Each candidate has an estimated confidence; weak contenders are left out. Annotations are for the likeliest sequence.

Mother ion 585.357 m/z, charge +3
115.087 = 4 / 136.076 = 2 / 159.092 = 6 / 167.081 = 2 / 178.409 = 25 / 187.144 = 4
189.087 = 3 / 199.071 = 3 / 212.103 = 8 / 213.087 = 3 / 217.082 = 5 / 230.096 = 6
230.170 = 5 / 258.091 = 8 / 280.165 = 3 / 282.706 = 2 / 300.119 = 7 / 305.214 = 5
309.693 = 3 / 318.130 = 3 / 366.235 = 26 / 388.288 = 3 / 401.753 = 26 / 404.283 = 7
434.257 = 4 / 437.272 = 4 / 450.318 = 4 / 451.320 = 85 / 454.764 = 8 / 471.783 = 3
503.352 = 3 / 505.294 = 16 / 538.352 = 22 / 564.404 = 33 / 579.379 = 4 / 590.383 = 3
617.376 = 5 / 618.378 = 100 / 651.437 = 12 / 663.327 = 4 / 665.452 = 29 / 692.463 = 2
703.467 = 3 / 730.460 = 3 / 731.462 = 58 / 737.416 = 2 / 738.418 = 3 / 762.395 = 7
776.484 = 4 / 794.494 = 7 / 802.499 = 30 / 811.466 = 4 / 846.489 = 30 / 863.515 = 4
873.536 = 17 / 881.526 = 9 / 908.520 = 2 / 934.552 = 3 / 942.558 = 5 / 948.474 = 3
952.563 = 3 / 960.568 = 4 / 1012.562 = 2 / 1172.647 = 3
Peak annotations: internal SE-CO = 189.087, internal SE-H2O = 199.071, internal SE = 217.082, y2++ = 282.706, internal SET-H2O = 300.119, whole tag = 305.214, internal SET = 318.130, b1 = 434.257, y1 = 451.320, b2 = 505.294, y2 = 564.404, a3 = 590.383, b3 = 618.378, y3 = 665.452, a4 = 703.467, b4 = 731.462, y4-H2O = 776.484, y4 = 794.494, b5 = 802.499, y5-H2O = 863.515, b6 = 873.536, y5 = 881.526, y6-H2O = 934.552, b7-H2O = 942.558, y6 = 952.563, b7 = 960.568, b9-H2O = 1172.647
Peptide candidates: {"[TMTpro]-EALIAASETLK[TMTpro]": "high"}
Formula: C66[13C]14H138N14[15N]4O24 | Theoretical neutral mass: 1753.0482 Da | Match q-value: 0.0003 | Source protein: Structural maintenance of chromosomes protein 4 (SMC4, Q9NTJ3) | Residues: 525-535 | Taxon: Homo sapiens | Order taken from the database: none
Another precursor seems to contribute: [TMTpro]-VVDLDPC[Carbamidomethyl]LSK[TMTpro]/3 at m/z 585.34, with b2 = 503.352, y2 = 538.352, y3 = 651.437, y4 = 811.466, b5 = 846.489, y5 = 908.520

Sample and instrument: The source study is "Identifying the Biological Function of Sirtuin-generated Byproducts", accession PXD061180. Taxon: Homo sapiens. The peptides result from digestion with trypsin. Acquisition: HCD on Orbitrap Fusion Lumos.